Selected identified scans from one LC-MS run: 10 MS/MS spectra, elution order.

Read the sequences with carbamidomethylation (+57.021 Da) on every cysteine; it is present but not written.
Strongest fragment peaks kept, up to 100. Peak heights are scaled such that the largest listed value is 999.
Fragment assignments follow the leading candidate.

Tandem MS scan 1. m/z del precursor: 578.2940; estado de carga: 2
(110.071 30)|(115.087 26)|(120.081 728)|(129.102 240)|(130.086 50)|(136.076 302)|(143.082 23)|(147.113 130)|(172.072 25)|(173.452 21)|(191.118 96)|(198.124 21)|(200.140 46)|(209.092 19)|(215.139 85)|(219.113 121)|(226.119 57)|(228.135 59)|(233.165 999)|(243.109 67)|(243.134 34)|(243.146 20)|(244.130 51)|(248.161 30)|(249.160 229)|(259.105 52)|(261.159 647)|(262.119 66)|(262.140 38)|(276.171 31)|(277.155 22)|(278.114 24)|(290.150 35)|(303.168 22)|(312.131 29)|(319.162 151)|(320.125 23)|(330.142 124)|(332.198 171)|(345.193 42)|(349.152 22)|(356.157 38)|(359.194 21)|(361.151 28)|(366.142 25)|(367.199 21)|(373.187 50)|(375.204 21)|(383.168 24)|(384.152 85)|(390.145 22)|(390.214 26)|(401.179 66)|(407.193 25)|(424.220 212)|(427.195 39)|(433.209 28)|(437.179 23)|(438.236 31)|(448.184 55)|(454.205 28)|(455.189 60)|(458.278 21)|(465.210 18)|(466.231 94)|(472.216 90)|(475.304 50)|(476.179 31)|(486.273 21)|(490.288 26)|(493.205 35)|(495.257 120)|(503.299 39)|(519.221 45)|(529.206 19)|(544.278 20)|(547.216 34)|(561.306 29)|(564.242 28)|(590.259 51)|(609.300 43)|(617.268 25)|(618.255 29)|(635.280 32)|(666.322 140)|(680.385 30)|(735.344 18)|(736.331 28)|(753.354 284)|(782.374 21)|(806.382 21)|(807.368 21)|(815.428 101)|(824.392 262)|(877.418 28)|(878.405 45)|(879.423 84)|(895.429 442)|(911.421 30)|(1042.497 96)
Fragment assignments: [(147.11, "y1 +K"), (424.22, "y3 +YN"), (495.26, "y4 +A"), (609.30, "y5 +N"), (666.32, "y6 +G"), (753.35, "y7 +S"), (824.39, "y8 +A"), (1042.50, "y10 +FA"), (261.16, "b2 +IF"), (332.20, "b3 +A"), (895.43, "b9"), (129.10, "y1-H2O"), (130.09, "y1-NH3"), (243.15, "y2-H2O"), (244.13, "y2-NH3"), (407.19, "y3-NH3"), (735.34, "y7-H2O"), (736.33, "y7-NH3"), (806.38, "y8-H2O"), (807.37, "y8-NH3"), (877.42, "b9-H2O"), (878.41, "b9-NH3"), (233.17, "a2"), (115.09, "internal AA-CO"), (143.08, "internal AA"), (172.07, "internal GN"), (191.12, "internal FA-CO"), (219.11, "internal FA"), (243.11, "internal GNA"), (259.11, "internal SGN"), (278.11, "internal YN"), (290.15, "internal FAA"), (330.14, "internal ASGN"), (349.15, "internal NAY"), (120.08, "imm(F)"), (136.08, "imm(Y)")]
Proposed sequence: IFAASGNAYNK (prob. 99%)
PTMs: none | Formula: C52H78N14O16 | Error: +1.2 ppm | Cleavages seen: 10 of 10 | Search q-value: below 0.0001 | Protein match: Phosphoribosylamine--glycine ligase (purD, Q8REV7) | Residues: 28-38 | Neutral mass: 1154.573 Da

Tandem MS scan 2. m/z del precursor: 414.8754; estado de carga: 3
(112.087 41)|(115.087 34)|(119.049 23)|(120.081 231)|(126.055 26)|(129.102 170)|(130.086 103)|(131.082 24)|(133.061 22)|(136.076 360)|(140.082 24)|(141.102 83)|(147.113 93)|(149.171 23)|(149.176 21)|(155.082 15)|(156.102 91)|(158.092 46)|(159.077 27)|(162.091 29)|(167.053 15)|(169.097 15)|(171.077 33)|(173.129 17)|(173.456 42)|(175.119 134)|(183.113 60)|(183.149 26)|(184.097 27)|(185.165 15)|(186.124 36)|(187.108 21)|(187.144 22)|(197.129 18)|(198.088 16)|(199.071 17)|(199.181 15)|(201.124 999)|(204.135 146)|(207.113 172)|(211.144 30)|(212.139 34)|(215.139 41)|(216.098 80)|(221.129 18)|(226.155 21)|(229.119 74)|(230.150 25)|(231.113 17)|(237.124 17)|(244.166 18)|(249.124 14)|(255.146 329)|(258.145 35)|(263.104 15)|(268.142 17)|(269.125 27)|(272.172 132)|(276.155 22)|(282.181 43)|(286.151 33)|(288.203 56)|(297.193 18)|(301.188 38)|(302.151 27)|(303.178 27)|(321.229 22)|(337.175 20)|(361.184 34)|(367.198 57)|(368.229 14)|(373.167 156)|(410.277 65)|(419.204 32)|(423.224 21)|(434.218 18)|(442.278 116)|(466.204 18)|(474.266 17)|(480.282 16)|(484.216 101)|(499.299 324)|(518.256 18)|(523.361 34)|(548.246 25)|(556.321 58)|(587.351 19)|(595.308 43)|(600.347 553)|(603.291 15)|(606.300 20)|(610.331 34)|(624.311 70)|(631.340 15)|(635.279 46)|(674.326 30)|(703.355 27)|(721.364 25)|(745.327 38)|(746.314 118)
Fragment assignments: [(147.11, "y1 +K"), (204.14, "y2 +G"), (367.20, "y3 +Y"), (480.28, "y4 +L"), (595.31, "y5 +D"), (216.10, "b2 +QS"), (129.10, "y1-H2O"), (130.09, "y1-NH3"), (186.12, "y2-H2O"), (187.11, "y2-NH3"), (198.09, "b2-H2O"), (199.07, "b2-NH3"), (484.22, "b4-NH3"), (745.33, "b6-H2O"), (746.31, "b6-NH3"), (373.17, "b6-H2O++"), (419.20, "internal RFD"), (548.25, "internal ERFD"), (112.09, "imm(R-NH3)"), (120.08, "imm(F)"), (136.08, "imm(Y)")]
Proposed sequence: QSERFDLYGK (prob. 99%)
PTMs: none | Formula: C55H83N15O18 | Error: +0.3 ppm | Cleavages seen: 6 of 9 | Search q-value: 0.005 | Protein match: Glutamate--tRNA ligase (gltX, Q8RDZ8) | Residues: 89-98 | Neutral mass: 1241.604 Da

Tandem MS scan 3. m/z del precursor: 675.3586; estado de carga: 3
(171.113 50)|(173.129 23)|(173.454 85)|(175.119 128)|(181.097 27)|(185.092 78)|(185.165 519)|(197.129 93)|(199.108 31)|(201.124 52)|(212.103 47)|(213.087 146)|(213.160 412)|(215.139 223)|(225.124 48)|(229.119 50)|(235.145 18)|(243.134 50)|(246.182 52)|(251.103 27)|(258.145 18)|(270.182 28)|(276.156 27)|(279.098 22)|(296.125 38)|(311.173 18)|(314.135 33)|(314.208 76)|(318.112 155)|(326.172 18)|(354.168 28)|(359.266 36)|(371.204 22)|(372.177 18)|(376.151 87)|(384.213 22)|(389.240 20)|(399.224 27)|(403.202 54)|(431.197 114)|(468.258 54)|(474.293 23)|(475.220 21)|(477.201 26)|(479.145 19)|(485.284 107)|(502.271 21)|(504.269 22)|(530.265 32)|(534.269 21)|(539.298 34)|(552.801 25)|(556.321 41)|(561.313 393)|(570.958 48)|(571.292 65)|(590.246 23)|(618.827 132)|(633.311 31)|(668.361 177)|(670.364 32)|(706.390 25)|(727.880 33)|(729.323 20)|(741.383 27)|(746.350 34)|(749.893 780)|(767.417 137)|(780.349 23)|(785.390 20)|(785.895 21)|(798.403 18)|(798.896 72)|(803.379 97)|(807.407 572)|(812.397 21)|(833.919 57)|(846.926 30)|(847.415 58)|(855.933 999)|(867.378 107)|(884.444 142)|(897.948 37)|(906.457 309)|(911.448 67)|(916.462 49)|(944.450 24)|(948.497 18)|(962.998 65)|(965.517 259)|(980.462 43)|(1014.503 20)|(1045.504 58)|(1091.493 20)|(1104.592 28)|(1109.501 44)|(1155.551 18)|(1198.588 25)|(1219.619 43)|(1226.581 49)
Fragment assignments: [(175.12, "y1 +R"), (485.28, "y4 +PNV"), (556.32, "y5 +A"), (670.36, "y6 +N"), (767.42, "y7 +P"), (384.21, "y7++"), (965.52, "y9 +PT"), (561.31, "y10++ +R"), (618.83, "y11++ +D"), (668.36, "y12++ +V"), (749.89, "y13++ +Y"), (807.41, "y14++ +D"), (855.93, "y15++ +P"), (570.96, "y15+++"), (906.46, "y16++ +T"), (963.00, "y17++ +L"), (213.16, "b2 +VL"), (314.21, "b3 +T"), (371.20, "y3-NH3"), (468.26, "y4-NH3"), (539.30, "y5-NH3"), (948.50, "y9-NH3"), (1104.59, "y10-NH3"), (552.80, "y10-NH3++"), (1219.62, "y11-NH3"), (741.38, "y13-NH3++"), (798.40, "y14-H2O++"), (798.90, "y14-NH3++"), (846.93, "y15-H2O++"), (847.42, "y15-NH3++"), (897.95, "y16-NH3++"), (185.17, "a2"), (171.11, "internal TP-CO"), (181.10, "internal TP-H2O"), (185.09, "internal PD-CO"), (197.13, "internal LT-H2O"), (199.11, "internal TP"), (212.10, "internal PN"), (213.09, "internal PD"), (215.14, "internal LT"), (251.10, "internal DY-CO"), (279.10, "internal DY"), (296.13, "internal TPD-H2O"), (311.17, "internal PNV"), (314.14, "internal TPD"), (376.15, "internal PDY"), (475.22, "internal PDYV"), (477.20, "internal TPDY"), (534.27, "internal YVDR"), (590.25, "internal PDYVD"), (746.35, "internal PDYVDR"), (571.29, "y15+++ M+1")]
Proposed sequence: VLTPDYVDRPTPNAPNVR (prob. 99%)
PTMs: none | Formula: C89H142N26O28 | Error: +2.6 ppm | Cleavages seen: 14 of 17 | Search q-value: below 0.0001 | Protein match: Autotransporter beta-domain protein (HMPREF0397_0697, D5RBW2) | Residues: 1698-1715 | Neutral mass: 2023.054 Da

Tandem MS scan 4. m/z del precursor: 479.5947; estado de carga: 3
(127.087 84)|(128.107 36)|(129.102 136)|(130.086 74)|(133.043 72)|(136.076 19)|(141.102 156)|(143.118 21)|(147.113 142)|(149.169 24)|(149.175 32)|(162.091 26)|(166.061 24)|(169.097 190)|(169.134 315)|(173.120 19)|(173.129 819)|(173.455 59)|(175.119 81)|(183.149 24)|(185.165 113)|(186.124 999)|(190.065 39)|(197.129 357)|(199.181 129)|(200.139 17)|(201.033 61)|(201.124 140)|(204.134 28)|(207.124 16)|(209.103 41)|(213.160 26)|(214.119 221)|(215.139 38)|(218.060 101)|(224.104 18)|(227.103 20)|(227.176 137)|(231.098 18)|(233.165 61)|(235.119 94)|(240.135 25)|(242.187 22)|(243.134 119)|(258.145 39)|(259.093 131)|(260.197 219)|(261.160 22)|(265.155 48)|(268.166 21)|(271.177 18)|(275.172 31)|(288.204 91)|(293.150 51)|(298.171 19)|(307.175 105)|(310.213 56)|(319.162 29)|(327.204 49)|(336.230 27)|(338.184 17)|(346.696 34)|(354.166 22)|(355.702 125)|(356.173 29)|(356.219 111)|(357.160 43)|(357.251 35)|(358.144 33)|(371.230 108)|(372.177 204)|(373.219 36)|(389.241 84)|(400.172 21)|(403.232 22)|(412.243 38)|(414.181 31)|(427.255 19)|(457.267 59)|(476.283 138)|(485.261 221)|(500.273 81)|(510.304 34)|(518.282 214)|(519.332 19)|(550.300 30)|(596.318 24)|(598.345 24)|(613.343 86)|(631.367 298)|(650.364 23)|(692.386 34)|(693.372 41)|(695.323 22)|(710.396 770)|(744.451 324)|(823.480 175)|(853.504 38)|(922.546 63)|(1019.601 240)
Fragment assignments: [(175.12, "y1 +R"), (476.28, "y4 +SLT"), (613.34, "y5 +H"), (307.18, "y5++"), (710.40, "y6 +P"), (355.70, "y6++"), (823.48, "y7 +L"), (412.24, "y7++"), (922.55, "y8 +V"), (1019.60, "y9 +P"), (510.30, "y9++"), (201.12, "b2 +SL"), (258.15, "b3 +G"), (186.12, "y3-H2O++"), (596.32, "y5-NH3"), (298.17, "y5-H2O++"), (692.39, "y6-H2O"), (693.37, "y6-NH3"), (346.70, "y6-H2O++"), (240.14, "b3-H2O"), (173.13, "a2"), (169.13, "internal PV-CO"), (185.17, "internal VL-CO"), (190.07, "internal GC-CO"), (197.13, "internal PV"), (207.12, "internal PH-CO"), (213.16, "internal VL"), (215.14, "internal LT"), (218.06, "internal GC"), (235.12, "internal PH"), (310.21, "internal PVL"), (338.18, "internal HSL"), (357.16, "internal CPV"), (414.18, "internal GCPV"), (133.04, "imm(C(cam))")]
Proposed sequence: SLGCPVLPHSLTR (prob. 95%)
PTMs: only the fixed ones | Formula: C62H105N19O18S | Error: +1.2 ppm | Cleavages seen: 9 of 12 | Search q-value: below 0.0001 | Protein match: L,D-transpeptidase catalytic domain protein (HMPREF0397_0575, D5RBJ0) | Residues: 195-207 | Neutral mass: 1435.762 Da
Likely also present: NVIIEEIK [z=2] - y1 147.11, b2 214.12, y2 260.20, b3 327.20, y3 389.24, y4 518.28, y5 631.37, y6 744.45

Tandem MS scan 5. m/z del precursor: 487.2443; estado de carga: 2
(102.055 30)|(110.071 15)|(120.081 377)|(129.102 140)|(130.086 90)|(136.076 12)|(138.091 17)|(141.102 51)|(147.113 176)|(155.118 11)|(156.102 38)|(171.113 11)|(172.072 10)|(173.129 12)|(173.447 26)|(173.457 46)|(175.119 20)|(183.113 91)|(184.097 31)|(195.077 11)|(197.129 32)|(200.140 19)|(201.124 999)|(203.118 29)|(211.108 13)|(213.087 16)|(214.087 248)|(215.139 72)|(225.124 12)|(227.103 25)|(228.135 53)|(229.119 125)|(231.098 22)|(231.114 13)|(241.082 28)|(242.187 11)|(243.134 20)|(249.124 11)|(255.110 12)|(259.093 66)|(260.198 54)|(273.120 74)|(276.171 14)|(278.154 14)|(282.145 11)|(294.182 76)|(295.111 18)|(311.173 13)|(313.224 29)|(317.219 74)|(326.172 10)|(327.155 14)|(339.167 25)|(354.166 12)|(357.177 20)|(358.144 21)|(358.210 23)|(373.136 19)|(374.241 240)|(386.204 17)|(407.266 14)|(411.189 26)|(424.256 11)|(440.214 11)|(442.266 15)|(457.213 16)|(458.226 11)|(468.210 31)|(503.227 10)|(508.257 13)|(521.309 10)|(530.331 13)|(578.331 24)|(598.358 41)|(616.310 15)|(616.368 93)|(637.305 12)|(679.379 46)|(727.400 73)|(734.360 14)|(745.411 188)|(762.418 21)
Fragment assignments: [(147.11, "y1 +K"), (294.18, "y2 +F"), (407.27, "y3 +I"), (521.31, "y4 +N"), (578.33, "y5 +G"), (679.38, "y6 +T"), (295.11, "b2 +FM[Oxidation]"), (129.10, "y1-H2O"), (130.09, "y1-NH3"), (276.17, "y2-H2O"), (762.42, "y7-CH4SO"), (231.11, "b2-CH4SO"), (503.23, "b5-CH4SO"), (616.31, "b6-CH4SO"), (120.08, "imm(F)")]
Proposed sequence: FM[Oxidation]TGNIFK (prob. 99%)
PTMs: oxidation on M2 | Formula: C45H68N10O12S | Error: +0.2 ppm | Cleavages seen: 6 of 7 | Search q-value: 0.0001 | Protein match: Lysine 5,6-aminomutase alpha subunit (FN1863, Q8RHX7) | Residues: 377-384 | Neutral mass: 972.474 Da

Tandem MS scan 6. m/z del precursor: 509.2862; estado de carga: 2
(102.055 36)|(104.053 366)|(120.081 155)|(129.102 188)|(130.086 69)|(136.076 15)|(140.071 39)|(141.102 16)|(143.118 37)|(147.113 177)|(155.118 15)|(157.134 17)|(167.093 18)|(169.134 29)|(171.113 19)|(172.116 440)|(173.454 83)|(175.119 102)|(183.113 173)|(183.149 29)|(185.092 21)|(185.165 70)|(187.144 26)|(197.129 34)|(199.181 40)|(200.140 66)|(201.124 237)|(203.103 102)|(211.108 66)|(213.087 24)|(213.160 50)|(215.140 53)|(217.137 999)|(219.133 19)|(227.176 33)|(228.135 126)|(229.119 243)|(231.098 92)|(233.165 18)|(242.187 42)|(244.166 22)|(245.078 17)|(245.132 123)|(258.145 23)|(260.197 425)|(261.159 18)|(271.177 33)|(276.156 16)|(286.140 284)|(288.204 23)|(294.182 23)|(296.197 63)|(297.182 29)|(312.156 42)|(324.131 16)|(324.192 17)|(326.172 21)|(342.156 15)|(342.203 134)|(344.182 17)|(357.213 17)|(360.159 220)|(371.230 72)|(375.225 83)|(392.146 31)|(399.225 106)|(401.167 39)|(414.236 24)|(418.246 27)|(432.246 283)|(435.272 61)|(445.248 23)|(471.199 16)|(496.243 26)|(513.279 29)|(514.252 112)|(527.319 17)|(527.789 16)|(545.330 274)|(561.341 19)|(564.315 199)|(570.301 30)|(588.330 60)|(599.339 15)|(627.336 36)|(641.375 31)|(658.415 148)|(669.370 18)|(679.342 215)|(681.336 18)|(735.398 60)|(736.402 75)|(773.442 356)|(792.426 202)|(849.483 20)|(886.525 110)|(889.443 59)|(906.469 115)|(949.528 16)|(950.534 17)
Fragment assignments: [(147.11, "y1 +K"), (260.20, "y2 +L"), (375.23, "y3 +D"), (432.25, "y4 +G"), (545.33, "y5 +I"), (658.42, "y6 +I"), (773.44, "y7 +D"), (886.53, "y8 +L"), (245.13, "b2 +ML"), (360.16, "b3 +D"), (129.10, "y1-H2O"), (130.09, "y1-NH3"), (242.19, "y2-H2O"), (357.21, "y3-H2O"), (414.24, "y4-H2O"), (527.32, "y5-H2O"), (217.14, "a2"), (143.12, "internal IG-CO"), (171.11, "internal IG"), (199.18, "internal II-CO"), (201.12, "internal LD-CO"), (227.18, "internal II"), (229.12, "internal LD"), (286.14, "internal IGD"), (342.20, "internal LDI"), (399.23, "internal DIIG"), (104.05, "imm(M)")]
Proposed sequence: MLDIIGDLK (prob. 99%)
PTMs: none | Formula: C45H80N10O14S | Error: +0.2 ppm | Cleavages seen: 8 of 8 | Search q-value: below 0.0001 | Protein match: UDP-3-O-acyl-N-acetylglucosamine deacetylase (lpxC, D5RAK2) | Residues: 244-252 | Neutral mass: 1016.558 Da
Likely also present: LNIDEFIR [z=2] - y1 175.12, b2 228.14, y2 288.20, y3 435.27, y4 564.32, y5 679.34, y6 792.43, y7 906.47

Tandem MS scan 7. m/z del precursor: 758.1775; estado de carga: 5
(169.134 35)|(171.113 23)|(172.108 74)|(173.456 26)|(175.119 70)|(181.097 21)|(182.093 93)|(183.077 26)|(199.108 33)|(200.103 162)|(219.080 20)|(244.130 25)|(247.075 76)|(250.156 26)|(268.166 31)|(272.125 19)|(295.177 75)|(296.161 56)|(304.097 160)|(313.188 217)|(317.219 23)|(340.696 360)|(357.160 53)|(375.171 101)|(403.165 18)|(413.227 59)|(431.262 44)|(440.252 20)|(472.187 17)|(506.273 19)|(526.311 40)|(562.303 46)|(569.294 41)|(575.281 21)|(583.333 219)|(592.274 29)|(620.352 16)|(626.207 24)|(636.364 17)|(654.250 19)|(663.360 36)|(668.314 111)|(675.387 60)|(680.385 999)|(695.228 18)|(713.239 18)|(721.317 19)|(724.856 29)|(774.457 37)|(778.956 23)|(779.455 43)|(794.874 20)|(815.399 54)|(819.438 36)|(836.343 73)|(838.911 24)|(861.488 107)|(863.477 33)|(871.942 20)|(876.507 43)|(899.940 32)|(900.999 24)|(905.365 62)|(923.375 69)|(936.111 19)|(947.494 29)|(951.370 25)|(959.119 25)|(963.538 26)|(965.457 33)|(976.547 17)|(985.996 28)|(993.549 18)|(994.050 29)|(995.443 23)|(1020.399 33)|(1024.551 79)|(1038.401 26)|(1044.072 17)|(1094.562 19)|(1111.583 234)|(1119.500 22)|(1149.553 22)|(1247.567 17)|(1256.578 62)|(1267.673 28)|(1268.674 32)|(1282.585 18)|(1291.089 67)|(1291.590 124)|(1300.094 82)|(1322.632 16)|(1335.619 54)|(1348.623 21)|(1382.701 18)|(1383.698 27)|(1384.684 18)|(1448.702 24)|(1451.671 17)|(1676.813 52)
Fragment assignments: [(175.12, "y1 +R"), (413.23, "y3 +TH"), (526.31, "y4 +L"), (583.33, "y5 +G"), (680.39, "y6 +P"), (340.70, "y6++"), (779.46, "y7 +V"), (876.51, "y8 +P"), (963.54, "y9 +S"), (1322.63, "y12 +DED"), (1451.67, "y13 +E"), (794.87, "y14++ +H"), (899.94, "y16++ +PL"), (200.10, "b2 +QA"), (313.19, "b3 +I"), (663.36, "y6-NH3"), (182.09, "b2-H2O"), (183.08, "b2-NH3"), (295.18, "b3-H2O"), (296.16, "b3-NH3"), (976.55, "b9-H2O"), (815.40, "b15-H2O++"), (871.94, "b16-H2O++"), (986.00, "b18-H2O++"), (172.11, "a2"), (171.11, "internal GL"), (181.10, "internal PT-H2O"), (199.11, "internal PT"), (268.17, "internal PGL"), (440.25, "internal PTIQ"), (506.27, "internal PGLTH"), (569.29, "internal PTIQE"), (592.27, "internal PLHED"), (721.32, "internal PLHEDE")]
Proposed sequence: QAIPTIQEIHQSDADLLDPLHEDEDSPVPGLTHR (prob. 90%)
PTMs: none | Formula: C163H256N46O58 | Error: +0.4 ppm | Cleavages seen: 14 of 33 | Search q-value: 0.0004 | Protein match: L-lysine 2,3-aminomutase (kamA, Q8RHX4) | Residues: 81-114 | Neutral mass: 3785.851 Da

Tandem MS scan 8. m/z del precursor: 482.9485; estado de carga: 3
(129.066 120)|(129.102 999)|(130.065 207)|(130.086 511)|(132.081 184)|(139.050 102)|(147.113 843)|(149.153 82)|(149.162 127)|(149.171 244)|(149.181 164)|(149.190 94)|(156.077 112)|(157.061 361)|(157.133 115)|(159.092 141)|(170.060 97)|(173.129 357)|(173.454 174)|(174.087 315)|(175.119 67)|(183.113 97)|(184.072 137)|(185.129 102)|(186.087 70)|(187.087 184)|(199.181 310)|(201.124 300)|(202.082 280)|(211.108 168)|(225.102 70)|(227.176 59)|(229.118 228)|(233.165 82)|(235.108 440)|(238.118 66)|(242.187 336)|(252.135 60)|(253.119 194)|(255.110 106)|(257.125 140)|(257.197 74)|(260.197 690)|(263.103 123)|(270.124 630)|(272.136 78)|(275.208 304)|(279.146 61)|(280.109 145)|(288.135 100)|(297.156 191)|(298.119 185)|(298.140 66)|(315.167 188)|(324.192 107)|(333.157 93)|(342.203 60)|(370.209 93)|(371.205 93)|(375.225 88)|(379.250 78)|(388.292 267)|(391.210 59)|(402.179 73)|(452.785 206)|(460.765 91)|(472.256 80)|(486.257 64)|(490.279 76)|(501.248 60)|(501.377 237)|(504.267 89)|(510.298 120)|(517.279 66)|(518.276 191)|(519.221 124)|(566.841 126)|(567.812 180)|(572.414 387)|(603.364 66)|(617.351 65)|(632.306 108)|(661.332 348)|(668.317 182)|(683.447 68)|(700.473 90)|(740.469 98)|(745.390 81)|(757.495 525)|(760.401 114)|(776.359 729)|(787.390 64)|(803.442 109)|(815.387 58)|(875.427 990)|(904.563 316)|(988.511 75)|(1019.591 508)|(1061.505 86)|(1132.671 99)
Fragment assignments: [(147.11, "y1 +K"), (275.21, "y2 +K"), (388.29, "y3 +L"), (501.38, "y4 +L"), (572.41, "y5 +A"), (700.47, "y6 +Q"), (757.50, "y7 +G"), (379.25, "y7++"), (904.56, "y8 +F"), (452.79, "y8++"), (1019.59, "y9 +D"), (510.30, "y9++"), (1132.67, "y10 +I"), (566.84, "y10++"), (202.08, "b2 +NS"), (315.17, "b3 +I"), (875.43, "b8"), (129.10, "y1-H2O"), (130.09, "y1-NH3"), (257.20, "y2-H2O"), (683.45, "y6-NH3"), (740.47, "y7-NH3"), (184.07, "b2-H2O"), (297.16, "b3-H2O"), (298.14, "b3-NH3"), (174.09, "a2"), (257.13, "internal GQA"), (333.16, "internal FGQ"), (342.20, "internal IID"), (370.21, "internal GQAL")]
Proposed sequence: NSIIDFGQALLKK (prob. 99%)
PTMs: none | Formula: C66H111N17O19 | Error: -0.4 ppm | Cleavages seen: 11 of 12 | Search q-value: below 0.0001 | Protein match: Uncharacterized protein (HMPREF0397_1964, D5RFH9) | Residues: 125-137 | Neutral mass: 1445.824 Da

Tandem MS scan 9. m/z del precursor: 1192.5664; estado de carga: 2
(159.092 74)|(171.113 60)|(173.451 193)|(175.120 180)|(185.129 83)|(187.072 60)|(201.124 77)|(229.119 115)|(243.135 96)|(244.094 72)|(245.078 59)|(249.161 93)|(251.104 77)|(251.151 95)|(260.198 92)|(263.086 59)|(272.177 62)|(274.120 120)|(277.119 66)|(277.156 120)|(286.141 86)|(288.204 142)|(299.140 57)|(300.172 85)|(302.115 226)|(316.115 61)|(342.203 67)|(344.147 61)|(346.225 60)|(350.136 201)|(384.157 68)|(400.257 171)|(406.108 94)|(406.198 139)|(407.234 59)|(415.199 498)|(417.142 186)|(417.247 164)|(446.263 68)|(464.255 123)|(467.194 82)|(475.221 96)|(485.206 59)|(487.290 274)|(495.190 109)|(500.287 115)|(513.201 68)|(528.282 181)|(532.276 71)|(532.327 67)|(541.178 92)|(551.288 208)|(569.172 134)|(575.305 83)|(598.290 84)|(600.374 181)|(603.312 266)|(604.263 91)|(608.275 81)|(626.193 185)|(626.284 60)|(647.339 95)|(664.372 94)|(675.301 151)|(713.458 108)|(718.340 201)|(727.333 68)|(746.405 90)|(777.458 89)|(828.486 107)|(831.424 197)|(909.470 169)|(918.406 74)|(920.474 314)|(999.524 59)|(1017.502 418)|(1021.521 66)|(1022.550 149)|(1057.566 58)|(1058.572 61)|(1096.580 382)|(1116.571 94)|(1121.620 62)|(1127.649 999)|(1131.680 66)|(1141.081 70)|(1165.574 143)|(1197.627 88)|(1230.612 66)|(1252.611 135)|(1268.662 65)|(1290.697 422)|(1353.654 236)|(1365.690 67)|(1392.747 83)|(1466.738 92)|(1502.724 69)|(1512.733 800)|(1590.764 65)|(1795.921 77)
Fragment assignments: [(446.26, "y4"), (575.31, "y5 +E"), (920.47, "y8 +PTF"), (1021.52, "y9 +T"), (1165.57, "y11 +GS"), (1252.61, "y12 +S"), (1353.65, "y13 +T"), (1466.74, "y14 +I"), (187.07, "b2 +EG"), (350.14, "b3 +Y"), (513.20, "b4 +Y"), (626.28, "b5 +L"), (495.19, "b4-H2O"), (608.28, "b5-H2O"), (485.21, "a4"), (598.29, "a5")]
Proposed sequence: EGYYLEYITSGSTPTFEEAVK (prob. 90%)
PTMs: none | Formula: C109H158N22O38 | Error: +3.1 ppm | Cleavages seen: 12 of 20 | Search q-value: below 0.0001 | Protein match: Alanine racemase domain protein (HMPREF0397_0197, D5RAG2) | Residues: 202-222 | Neutral mass: 2383.118 Da

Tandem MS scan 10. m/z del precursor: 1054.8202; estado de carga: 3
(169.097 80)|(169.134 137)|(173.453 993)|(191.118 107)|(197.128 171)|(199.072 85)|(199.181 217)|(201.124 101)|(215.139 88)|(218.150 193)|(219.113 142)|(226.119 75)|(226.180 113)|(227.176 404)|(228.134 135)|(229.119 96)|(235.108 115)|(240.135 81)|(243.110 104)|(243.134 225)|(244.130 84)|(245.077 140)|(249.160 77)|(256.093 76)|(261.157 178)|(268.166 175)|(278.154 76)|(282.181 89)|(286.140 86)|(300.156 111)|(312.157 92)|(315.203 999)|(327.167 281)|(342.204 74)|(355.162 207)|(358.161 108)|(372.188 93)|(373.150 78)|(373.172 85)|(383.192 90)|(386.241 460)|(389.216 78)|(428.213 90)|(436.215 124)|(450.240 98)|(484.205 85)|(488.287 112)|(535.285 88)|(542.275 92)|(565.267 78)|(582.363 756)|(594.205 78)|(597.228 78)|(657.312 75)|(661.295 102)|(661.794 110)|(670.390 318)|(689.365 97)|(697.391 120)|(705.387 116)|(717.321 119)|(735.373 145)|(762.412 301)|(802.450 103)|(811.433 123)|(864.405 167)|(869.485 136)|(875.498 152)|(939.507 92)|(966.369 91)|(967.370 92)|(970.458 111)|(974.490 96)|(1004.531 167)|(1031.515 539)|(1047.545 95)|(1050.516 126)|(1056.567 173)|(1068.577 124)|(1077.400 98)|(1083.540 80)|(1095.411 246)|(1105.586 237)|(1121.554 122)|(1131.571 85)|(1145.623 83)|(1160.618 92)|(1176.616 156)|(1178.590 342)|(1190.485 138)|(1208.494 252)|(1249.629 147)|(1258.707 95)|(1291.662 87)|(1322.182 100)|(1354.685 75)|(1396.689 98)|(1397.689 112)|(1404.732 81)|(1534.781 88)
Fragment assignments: [(218.15, "y2 +AK"), (315.20, "y3 +P"), (386.24, "y4 +A"), (582.36, "y6 +PV"), (697.39, "y7 +D"), (811.43, "y8 +N"), (974.49, "y9 +Y"), (1031.52, "y10 +G"), (1178.59, "y11 +F"), (1249.63, "y12 +A"), (1396.69, "y13 +F"), (373.17, "b4"), (966.37, "b9"), (1095.41, "b10 +E"), (1208.49, "b11 +I"), (201.12, "y2-NH3"), (199.07, "b2-H2O"), (256.09, "b3-H2O"), (355.16, "b4-H2O"), (484.21, "b5-H2O"), (1077.40, "b10-H2O"), (1190.49, "b11-H2O"), (226.12, "internal SGV-H2O"), (240.14, "internal APA"), (244.13, "internal SGV"), (268.17, "internal PVA"), (286.14, "internal GVE"), (300.16, "internal LEG"), (312.16, "internal DPV"), (358.16, "internal DEI"), (383.19, "internal DPVA"), (967.37, "b9 M+1"), (1397.69, "y13 M+1")]
Proposed sequence: ESGVEDSFDEILEGSTAFAFGYNDPVAPAK (prob. 99%)
PTMs: none | Formula: C141H204N32O51 | Error: +1.1 ppm | Cleavages seen: 15 of 29 | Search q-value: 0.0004 | Protein match: Large ribosomal subunit protein uL10 (rplJ, Q8RHI4) | Residues: 64-93 | Neutral mass: 3161.439 Da
Likely also present: SNSQLASYITELIGDAWIK [z=2] - y6 689.37, y7 802.45, y10 1145.62, y11 1258.71

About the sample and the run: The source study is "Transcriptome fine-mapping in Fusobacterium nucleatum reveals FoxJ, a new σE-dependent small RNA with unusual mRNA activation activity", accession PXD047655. Sample organism: Fusobacterium nucleatum subsp. nucleatum ATCC 23726. Sample conditions: strain: ATCC 23726; material: cells; genome: NZ_CP028109.1. Cleavage enzyme: trypsin. Data were collected with HCD fragmentation on Orbitrap Fusion.